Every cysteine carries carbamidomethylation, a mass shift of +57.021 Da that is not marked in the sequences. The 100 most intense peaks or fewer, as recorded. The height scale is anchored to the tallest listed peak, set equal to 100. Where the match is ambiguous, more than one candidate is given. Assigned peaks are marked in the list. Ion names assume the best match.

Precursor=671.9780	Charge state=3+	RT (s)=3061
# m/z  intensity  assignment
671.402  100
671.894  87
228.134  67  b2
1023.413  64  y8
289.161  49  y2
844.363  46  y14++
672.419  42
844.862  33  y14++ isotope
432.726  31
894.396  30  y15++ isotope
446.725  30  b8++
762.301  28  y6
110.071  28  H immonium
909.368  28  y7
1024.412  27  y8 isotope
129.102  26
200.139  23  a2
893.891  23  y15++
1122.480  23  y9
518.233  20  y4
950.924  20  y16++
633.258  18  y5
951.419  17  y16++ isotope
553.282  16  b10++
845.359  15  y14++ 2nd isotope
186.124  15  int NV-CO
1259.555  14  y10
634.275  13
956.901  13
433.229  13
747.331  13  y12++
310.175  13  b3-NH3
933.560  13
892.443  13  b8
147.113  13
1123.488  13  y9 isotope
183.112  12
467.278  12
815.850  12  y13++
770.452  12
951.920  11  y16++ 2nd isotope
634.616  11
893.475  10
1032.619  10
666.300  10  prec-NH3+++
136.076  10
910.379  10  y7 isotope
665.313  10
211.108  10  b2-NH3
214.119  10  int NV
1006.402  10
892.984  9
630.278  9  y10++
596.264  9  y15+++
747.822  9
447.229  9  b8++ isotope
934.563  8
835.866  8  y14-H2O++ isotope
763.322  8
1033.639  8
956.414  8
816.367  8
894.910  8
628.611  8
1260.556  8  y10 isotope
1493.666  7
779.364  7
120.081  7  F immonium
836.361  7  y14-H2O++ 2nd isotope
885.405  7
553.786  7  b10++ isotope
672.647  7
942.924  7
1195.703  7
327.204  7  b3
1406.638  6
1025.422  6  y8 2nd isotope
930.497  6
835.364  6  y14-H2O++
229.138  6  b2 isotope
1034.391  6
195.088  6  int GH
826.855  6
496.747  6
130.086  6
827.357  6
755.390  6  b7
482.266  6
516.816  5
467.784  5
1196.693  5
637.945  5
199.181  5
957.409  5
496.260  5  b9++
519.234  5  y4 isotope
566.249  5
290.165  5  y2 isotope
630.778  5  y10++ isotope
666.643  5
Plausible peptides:
* INVGHSFHVNFEDNDNR	99%
Monoisotopic mass: 2012.9089 Da | Precursor error: +1.6 ppm | Intensity explained: 57% | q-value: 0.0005 | Source protein: Carbonic anhydrase 1 (CA1, P00915) | Location: 61-77 | Precursor neutral mass: 2012.912 Da | Termini: one end was not made by the enzyme | Order taken from the database: S6-F7, N14-D15, N16-R17

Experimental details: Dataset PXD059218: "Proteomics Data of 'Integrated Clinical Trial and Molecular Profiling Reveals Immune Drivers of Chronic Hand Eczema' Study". The sample was sourced from Homo sapiens. Experimental condition: material: skin. Digestion: trypsin. Acquisition: HCD on Orbitrap Exploris 480.